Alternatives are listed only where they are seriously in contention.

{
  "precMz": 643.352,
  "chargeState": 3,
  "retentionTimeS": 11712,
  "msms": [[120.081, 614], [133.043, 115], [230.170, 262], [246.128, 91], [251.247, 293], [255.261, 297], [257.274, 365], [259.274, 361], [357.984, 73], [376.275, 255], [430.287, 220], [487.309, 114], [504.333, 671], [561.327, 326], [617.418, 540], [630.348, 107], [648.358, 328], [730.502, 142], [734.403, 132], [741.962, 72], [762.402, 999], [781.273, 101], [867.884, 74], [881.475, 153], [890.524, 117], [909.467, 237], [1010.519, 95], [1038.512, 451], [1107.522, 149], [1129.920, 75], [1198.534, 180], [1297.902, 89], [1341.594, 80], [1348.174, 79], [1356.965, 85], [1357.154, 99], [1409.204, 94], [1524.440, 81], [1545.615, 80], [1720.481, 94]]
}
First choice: [TMT6plex]-SLMSNFEC[Carbamidomethyl]LLQK[TMT6plex]
How sure: near certain
Mods: a TMT 6/10/11-plex tag on the N-terminus, carbamidomethylation on C8 and a TMT 6/10/11-plex tag on K12
Elemental formula: C79[13C]8H144N18[15N]2O24S2
Theoretical neutral mass: 1927.0313 Da
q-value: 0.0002
Protein: VWFA domain-containing protein (MGAL_10B041648, A0A8B6HQZ2)
Protein positions: 584-595
Protein's organism: Mytilus galloprovincialis
Order not fixed by the main ion series: S1-L2
Peak assignments:
120.081 imm. F
133.043 imm. C(cam)
230.170 cleaved tag
376.275 y1
430.287 b2
487.309 y2-NH3
504.333 y2
561.327 b3
617.418 y3
630.348 b4-H2O
648.358 b4
730.502 y4
734.403 a5
762.402 b5
881.475 a6
909.467 b6
1010.519 a7
1038.512 b7
1198.534 b8

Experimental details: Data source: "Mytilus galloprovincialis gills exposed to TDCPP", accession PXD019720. The sample is from Mytilus galloprovincialis. Conditions of this sample: run type: fraction series; material: gills; mixed conditions: control, solvent control (acetone) and TDCPP 10 µg/L at 7 and 28 days; extract: high pH reversed-phase peptide fraction; fraction: fraction 7. The peptides result from digestion with trypsin. Note that the instrument was LTQ Orbitrap Elite.